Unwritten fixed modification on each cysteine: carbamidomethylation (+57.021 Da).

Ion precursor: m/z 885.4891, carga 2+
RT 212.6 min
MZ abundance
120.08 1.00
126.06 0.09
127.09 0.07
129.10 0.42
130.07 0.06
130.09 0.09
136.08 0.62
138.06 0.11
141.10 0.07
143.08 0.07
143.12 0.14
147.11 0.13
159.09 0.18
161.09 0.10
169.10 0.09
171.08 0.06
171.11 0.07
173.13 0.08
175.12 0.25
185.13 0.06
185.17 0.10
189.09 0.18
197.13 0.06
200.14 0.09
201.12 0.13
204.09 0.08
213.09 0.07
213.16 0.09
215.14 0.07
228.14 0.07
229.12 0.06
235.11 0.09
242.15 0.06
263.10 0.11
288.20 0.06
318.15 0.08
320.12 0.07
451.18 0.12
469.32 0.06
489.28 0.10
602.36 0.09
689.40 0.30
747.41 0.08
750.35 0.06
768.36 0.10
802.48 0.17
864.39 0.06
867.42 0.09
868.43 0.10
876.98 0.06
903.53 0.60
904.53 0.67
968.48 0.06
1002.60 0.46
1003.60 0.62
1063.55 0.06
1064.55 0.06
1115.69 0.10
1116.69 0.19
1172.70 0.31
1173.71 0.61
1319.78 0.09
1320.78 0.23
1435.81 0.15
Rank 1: STFDFGLVTLSINSLR
Reliability: very high
Also possible: none in contention
Calculated monoisotopic mass: 1768.9359 Da; Bonds covered: 12 of 15; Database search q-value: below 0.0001; From protein: KETTIN (Bmkettin, Q8T103); Position in protein: 2694-2709; Stretches of unproven order: S1-T2, F3-D4, N13-S14
Fragment annotation: 175.12 y_1; 288.20 y_2; 489.28 y_4; 602.36 y_5; 689.40 y_6; 802.48 y_7; 903.53 y_8; 1002.60 y_9; 1115.69 y_10; 1172.70 y_11; 1319.78 y_12; 189.09 b_2; 451.18 b_4; 768.36 b_7; 867.42 b_8; 968.48 b_9; 171.08 b_2-18; 318.15 b_3-18; 750.35 b_7-18; 1063.55 b_10-18; 161.09 a_2; 143.12 GL-28 internal; 171.11 GL internal; 173.13 VT-28 internal; 185.17 LV-28 internal; 197.13 TL-18 internal; 200.14 IN-28 internal; 201.12 VT internal; 213.16 LV internal; 215.14 TL internal; 228.14 IN internal; 235.11 FD-28 internal; 263.10 FD internal; 320.12 DFG internal; 120.08 immonium F; 904.53 y_8 isotope; 1064.55 b_10-18 isotope

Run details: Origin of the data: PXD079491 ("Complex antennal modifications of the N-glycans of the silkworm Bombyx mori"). The sample was prepared from Bombyx mori. The sample: extract: HILIC glycopeptide enrichment, trypsin in-solution digest. Digestion protease: trypsin. Instrument and fragmentation method: Q Exactive HF, HCD.